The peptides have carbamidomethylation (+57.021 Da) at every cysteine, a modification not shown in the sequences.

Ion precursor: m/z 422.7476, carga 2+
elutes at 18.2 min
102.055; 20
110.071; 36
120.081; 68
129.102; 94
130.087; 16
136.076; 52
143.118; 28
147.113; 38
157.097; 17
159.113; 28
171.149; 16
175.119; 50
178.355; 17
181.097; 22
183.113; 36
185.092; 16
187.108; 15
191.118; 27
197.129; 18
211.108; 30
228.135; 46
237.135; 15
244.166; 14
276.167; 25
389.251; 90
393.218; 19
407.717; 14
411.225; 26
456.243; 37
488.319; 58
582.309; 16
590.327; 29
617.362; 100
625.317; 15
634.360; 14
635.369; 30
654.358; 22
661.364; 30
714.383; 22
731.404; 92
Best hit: LNEVLTR (99%)
Calculated monoisotopic mass: 843.4814 Da
Mass error: -0.9 ppm
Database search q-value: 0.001
Specificity: one end was not made by the enzyme
Residues the ladder does not order: none
Labelled peaks: 102.055 Imm-E, 175.119 y1, 211.108 b2-NH3, 228.135 b2, 276.167 y2, 389.251 y3, 456.243 b4, 488.319 y4, 617.362 y5, 714.383 y6-NH3, 731.404 y6

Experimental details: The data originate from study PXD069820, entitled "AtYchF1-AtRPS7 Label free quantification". Organism: Arabidopsis thaliana. Label-free proteomics of Arabidopsis seedlings overexpressing AtYchF1 or AtRPS7 in their respective knockdown mutant backgrounds. Lines expressing interaction-deficient mutant forms are included to assess the functional significance of the YchF1–RPS7 interaction, with Columbia wild type as a control. Conditions of this sample: material: whole seedlings; time: 11 days old. Protease for the digest: trypsin. Mass spectrometer Orbitrap Fusion Lumos, fragmentation HCD.